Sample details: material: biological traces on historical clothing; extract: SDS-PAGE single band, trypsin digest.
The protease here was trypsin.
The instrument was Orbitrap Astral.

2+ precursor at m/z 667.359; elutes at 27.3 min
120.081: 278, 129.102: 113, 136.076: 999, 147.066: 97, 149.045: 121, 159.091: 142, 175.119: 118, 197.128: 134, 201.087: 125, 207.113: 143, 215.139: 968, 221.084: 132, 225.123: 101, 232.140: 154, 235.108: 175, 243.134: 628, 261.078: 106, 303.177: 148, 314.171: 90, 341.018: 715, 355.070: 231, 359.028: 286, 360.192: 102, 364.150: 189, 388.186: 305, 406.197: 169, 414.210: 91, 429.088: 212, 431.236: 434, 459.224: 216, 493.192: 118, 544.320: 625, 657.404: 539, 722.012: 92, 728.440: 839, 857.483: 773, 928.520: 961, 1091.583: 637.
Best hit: ELYAEALIQAGR
Posterior probability: 99%
PTMs: none
Matched intensity: 77%
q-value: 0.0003
Stretches of unproven order: E1-L2
Assignments:
175.119,y1 +R
232.140,y2 +G
303.177,y3 +A
431.236,y4 +Q
544.320,y5 +I
657.404,y6 +L
728.440,y7 +A
857.483,y8 +E
928.520,y9 +A
1091.583,y10 +Y
243.134,b2 +EL
406.197,b3 +Y
414.210,y4-NH3
225.123,b2-H2O
388.186,b3-H2O
459.224,b4-H2O
215.139,a2
201.087,int AE
207.113,int YA-CO
235.108,int YA
314.171,int EAL
364.150,int YAE
136.076,imm Y